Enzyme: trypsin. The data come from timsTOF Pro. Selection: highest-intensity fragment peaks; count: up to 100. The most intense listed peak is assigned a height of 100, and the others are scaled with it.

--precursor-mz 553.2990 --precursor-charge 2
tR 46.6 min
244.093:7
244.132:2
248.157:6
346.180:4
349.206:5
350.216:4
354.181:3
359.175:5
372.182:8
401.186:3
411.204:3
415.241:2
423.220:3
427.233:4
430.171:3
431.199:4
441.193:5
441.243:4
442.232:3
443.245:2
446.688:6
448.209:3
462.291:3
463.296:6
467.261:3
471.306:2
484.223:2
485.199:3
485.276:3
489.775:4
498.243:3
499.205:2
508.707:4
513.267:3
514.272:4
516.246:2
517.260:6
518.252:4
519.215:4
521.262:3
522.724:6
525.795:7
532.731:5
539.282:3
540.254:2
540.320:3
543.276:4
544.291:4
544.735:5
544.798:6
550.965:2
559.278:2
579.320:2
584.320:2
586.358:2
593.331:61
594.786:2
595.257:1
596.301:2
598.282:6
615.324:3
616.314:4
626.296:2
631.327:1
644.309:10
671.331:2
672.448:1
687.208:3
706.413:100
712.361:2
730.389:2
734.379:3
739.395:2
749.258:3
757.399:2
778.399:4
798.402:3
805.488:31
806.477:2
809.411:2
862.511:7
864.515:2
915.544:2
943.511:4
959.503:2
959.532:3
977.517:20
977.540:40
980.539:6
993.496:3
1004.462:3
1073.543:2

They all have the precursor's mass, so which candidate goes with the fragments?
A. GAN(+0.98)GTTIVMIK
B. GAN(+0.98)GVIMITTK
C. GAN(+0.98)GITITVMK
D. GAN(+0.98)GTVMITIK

Best fit: B
For the b and y ions, the match counts are 5 for A, 13 for B, 5 for C and 5 for D.

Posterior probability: 0.99
Fragment ions: 244.09 b3, 248.16 y2, 346.18 MIT internal, 349.21 y3, 462.29 y4, 485.28 a6, 513.27 b6, 544.29 precursor-H2O++, 593.33 y5, 616.31 a7, 626.30 b7-H2O, 644.31 b7, 706.41 y6, 739.40 b8-H2O, 757.40 b8, 805.49 y7, 862.51 y8, 959.50 b10, 959.53 y9-H2O, 977.54 y9